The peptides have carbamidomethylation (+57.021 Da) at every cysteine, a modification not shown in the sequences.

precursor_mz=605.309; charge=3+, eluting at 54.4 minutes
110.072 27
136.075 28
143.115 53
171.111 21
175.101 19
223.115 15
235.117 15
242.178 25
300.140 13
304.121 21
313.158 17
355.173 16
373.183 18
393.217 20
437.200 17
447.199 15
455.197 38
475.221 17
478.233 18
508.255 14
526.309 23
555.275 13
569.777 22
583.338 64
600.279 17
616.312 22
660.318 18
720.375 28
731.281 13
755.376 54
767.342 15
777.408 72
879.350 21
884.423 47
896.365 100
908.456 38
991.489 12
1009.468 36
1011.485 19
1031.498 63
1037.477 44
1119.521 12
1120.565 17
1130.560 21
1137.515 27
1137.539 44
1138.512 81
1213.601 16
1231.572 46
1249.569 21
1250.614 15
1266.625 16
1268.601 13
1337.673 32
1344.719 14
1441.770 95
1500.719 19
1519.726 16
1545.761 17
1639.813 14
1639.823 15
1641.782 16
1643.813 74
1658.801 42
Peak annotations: 755.376 = y7, 884.423 = y8, 1031.498 = y9, 1130.560 = y10, 616.312 = y11^2+, 1344.719 = y12, 1441.770 = y13, 1643.813 = y15, 171.111 = b2, 1639.813 = b16, 1213.601 = y11-H2O, 143.115 = a2, 110.072 = imm H
Putative IDs:
  GISDPLTVFEHTEAAAR 0.99
Formula: C79H124N22O27
Explained intensity: 28%
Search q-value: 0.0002
Protein: Alkyldihydroxyacetonephosphate synthase, peroxisomal (Agps, Q8C0I1)
Position in protein: 574-590
Organism: Mus musculus
Precursor neutral mass: 1812.905 Da
Order not shown by the fragments: G1-I2, S3-D4, H11-A16
Apparently also in the isolation window: WMHPSQELQIIGTYAQTEMGHGTHLR (5+, m/z 605.10): 526.309 = y4, 583.338 = y5, 908.456 = y8, 1009.468 = b8, 1137.515 = b9, 1250.614 = b10, 1500.719 = y13

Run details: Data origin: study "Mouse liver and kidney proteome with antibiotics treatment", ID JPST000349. The analysed material came from Mus musculus. enzyme=trypsin. Instrument used: TripleTOF 5600.